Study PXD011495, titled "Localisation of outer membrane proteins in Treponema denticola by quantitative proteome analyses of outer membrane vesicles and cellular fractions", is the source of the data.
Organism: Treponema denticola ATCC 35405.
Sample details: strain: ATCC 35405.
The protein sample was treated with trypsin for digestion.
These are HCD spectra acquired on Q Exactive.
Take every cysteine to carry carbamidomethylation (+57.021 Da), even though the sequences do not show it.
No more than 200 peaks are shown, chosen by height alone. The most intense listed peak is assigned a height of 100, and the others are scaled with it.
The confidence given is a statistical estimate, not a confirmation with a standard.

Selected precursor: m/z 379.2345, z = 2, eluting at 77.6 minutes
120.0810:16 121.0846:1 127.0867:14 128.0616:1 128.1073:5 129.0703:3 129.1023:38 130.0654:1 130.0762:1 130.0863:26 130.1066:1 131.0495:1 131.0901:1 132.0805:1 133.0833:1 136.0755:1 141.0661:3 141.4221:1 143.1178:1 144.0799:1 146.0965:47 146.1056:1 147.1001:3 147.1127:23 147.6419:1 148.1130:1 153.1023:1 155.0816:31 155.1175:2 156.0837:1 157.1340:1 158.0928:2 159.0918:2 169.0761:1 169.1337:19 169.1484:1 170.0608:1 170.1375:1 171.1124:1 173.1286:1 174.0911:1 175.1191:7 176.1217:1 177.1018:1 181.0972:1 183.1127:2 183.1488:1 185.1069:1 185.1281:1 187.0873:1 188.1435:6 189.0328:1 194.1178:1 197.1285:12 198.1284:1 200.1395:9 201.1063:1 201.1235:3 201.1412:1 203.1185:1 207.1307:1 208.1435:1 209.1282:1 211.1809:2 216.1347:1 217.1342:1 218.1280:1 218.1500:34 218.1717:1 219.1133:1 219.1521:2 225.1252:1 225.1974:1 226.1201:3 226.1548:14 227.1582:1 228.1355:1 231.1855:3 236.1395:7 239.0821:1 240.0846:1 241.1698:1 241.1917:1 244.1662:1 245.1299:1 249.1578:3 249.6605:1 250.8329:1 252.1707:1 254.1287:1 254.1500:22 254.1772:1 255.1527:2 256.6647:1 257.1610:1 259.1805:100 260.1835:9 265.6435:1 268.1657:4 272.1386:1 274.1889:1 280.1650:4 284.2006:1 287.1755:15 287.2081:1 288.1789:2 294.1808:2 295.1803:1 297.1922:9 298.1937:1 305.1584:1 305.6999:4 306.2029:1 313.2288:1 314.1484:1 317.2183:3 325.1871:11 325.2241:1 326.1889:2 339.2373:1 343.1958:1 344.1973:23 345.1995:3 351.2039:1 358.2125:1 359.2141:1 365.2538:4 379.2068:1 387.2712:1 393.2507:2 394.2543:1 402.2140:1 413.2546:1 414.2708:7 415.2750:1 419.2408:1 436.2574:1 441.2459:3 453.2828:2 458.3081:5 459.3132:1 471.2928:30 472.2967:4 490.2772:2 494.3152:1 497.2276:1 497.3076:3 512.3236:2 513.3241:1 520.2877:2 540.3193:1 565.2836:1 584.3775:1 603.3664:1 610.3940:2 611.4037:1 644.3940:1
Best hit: [Delta:H(2)C(2)]-FLGPVAK
Certainty: 85%
Also possible: none close
PTMs: an acetaldehyde adduct on the N-terminus
Theoretical neutral mass: 756.4534 Da
Mass error: +1.4 ppm
Intensity explained: 77%
Cleavages seen: 6 of 6
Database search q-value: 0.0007
From protein: Arginine/agmatine antiporter (TDE_0445, Q73QJ8)
Residues: 265-271
Taxon: Treponema denticola
Observed mass: 756.454 Da
Peak identities: 120.0810 [immonium F], 121.0846 [immonium F isotope], 127.0867 [internal GP-CO], 129.1023 [y1-H2O], 130.0863 [y1-NH3], 131.0901 [y1-NH3 isotope], 143.1178 [internal LG-CO], 146.0965 [a1], 147.1001 [a1 isotope], 147.1127 [y1], 155.0816 [internal GP], 156.0837 [internal GP isotope], 169.1337 [internal PV-CO], 170.1375 [internal PV-CO isotope], 171.1124 [internal LG], 174.0911 [b1], 197.1285 [internal PV], 200.1395 [y2-H2O], 201.1235 [y2-NH3], 201.1412 [y2-H2O isotope], 218.1500 [y2], 219.1521 [y2 isotope], 254.1500 [internal GPV], 255.1527 [internal GPV isotope], 259.1805 [a2], 260.1835 [a2 isotope], 268.1657 [internal LGP], 287.1755 [b2], 288.1789 [b2 isotope], 317.2183 [y3], 325.1871 [internal GPVA], 326.1889 [internal GPVA isotope], 344.1973 [b3], 345.1995 [b3 isotope], 413.2546 [a4], 414.2708 [y4], 415.2750 [y4 isotope], 441.2459 [b4], 471.2928 [y5], 472.2967 [y5 isotope], 512.3236 [a5], 513.3241 [a5 isotope], 540.3193 [b5], 584.3775 [y6]